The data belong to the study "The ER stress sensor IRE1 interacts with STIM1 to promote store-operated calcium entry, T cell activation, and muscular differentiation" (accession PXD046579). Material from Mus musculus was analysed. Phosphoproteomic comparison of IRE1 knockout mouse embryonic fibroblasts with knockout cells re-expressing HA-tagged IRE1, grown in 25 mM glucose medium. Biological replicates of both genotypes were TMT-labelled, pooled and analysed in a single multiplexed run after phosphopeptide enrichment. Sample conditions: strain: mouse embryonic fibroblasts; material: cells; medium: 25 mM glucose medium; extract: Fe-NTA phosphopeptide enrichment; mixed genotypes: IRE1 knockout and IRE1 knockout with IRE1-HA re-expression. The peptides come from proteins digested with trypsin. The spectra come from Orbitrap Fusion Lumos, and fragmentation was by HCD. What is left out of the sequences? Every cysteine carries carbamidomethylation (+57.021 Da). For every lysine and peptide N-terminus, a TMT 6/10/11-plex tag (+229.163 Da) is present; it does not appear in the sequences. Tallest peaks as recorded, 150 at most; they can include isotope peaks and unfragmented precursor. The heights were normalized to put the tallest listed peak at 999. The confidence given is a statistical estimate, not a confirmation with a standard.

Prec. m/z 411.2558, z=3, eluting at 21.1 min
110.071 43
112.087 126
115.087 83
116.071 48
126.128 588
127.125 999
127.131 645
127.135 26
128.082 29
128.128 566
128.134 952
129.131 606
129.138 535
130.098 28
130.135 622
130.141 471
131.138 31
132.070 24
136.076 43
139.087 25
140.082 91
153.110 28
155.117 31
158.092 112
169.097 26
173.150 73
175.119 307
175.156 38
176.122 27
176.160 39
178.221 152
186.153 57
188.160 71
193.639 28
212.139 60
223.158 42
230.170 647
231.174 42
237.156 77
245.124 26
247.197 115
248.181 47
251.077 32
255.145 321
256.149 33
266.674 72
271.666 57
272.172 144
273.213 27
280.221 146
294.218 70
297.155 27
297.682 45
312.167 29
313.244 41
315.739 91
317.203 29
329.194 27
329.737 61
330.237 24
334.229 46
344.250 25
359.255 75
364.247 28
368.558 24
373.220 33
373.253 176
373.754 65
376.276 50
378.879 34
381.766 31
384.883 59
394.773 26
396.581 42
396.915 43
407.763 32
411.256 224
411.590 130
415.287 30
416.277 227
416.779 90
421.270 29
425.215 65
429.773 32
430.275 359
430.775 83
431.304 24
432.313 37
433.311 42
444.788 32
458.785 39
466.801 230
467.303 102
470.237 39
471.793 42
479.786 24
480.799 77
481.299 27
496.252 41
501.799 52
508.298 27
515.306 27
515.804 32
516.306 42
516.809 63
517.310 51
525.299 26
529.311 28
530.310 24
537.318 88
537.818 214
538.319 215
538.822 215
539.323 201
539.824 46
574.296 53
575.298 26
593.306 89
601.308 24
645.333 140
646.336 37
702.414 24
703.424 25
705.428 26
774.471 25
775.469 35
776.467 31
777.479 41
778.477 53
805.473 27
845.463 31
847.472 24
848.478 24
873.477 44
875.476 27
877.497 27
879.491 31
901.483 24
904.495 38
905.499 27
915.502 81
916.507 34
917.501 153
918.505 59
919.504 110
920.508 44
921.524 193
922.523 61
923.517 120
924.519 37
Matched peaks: [(127.125, "reporter"), (128.134, "reporter"), (230.170, "tag ion"), (127.131, "reporter"), (130.135, "reporter"), (129.131, "reporter"), (126.128, "reporter"), (128.128, "reporter"), (129.138, "reporter"), (130.141, "reporter"), (430.275, "b4(2+)"), (255.145, "y2-17"), (175.119, "y1"), (411.256, "parent(3+)"), (373.253, "b3(2+)"), (272.172, "y2"), (645.333, "y6"), (411.590, "parent(3+) 13C"), (112.087, "immonium R-17"), (158.092, "y1-17"), (430.775, "b4(2+) 13C"), (480.799, "b5(2+)"), (294.218, "b1(2+)"), (373.754, "b3(2+) 13C"), (329.737, "b2(2+)"), (574.296, "y5"), (471.793, "b5-18(2+)"), (231.174, "tag ion 13C"), (470.237, "y4-17"), (646.336, "y6 13C"), (256.149, "y2-17 13C"), (373.220, "y3"), (131.138, "reporter"), (421.270, "b4-18(2+)"), (364.247, "b3-18(2+)"), (481.299, "b5(2+) 13C"), (176.122, "y1 13C"), (127.135, "reporter"), (575.298, "y5 13C"), (330.237, "b2(2+) 13C")]
Matches:
* KASNTPR - firm
Modified residues: only the fixed ones
Calculated mass: 1230.7450 Da
Precursor mass error: +0.5 ppm
Intensity explained: 60%
Backbone bonds with an ion: 6 of 6
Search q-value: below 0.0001
Protein match: Ribosomal L1 domain-containing protein 1 (Rsl1d1, Q8BVY0)
Residues: 436-442